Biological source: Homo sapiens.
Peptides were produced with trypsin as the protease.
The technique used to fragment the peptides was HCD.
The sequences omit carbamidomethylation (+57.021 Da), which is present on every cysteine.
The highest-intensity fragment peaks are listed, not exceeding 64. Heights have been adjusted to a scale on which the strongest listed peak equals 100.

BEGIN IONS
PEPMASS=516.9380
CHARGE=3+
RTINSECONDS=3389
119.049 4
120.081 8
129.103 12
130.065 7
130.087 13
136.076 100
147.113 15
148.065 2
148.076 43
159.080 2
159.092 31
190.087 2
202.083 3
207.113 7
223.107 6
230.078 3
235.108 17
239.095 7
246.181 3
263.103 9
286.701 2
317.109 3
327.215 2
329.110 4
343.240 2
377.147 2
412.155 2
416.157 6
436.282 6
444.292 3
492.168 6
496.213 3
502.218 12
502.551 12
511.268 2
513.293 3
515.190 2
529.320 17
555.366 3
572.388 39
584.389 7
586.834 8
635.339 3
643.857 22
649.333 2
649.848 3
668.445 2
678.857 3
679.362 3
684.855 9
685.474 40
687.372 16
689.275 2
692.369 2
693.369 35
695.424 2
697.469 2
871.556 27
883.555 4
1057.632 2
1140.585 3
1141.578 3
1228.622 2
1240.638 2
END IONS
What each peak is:
147.11 → y1
246.18 → y2
572.39 → y5
286.70 → y5^2+
685.47 → y6
343.24 → y6^2+
871.56 → y7
436.28 → y7^2+
1057.63 → y8
529.32 → y8^2+
586.83 → y9^2+
643.86 → y10^2+
263.10 → b2
377.15 → b3
129.10 → y1-18
130.09 → y1-17
555.37 → y5-17
668.45 → y6-17
635.34 → y10-17^2+
692.37 → y11-18^2+
235.11 → a2
511.27 → prec-17^3+
202.08 → internal N(deam)N-28
230.08 → internal N(deam)N
327.22 → internal IGR
416.16 → internal NDW
513.29 → internal WIGR
120.08 → imm(F)
159.09 → imm(W)
Sequence: FN(deam)NDWWIGRLVK
Conf.: firm, 99%
Modified residues: deamidation on N2
Calculated mass: 1547.7885 Da
Mass error: +2.4 ppm
Explained intensity: 48%
Cleavages seen: 8 of 11
Source protein: Voltage-dependent L-type calcium channel subunit beta-2 (CACNB2, Q08289)
Organism: Homo sapiens
Neutral mass: 1547.792 Da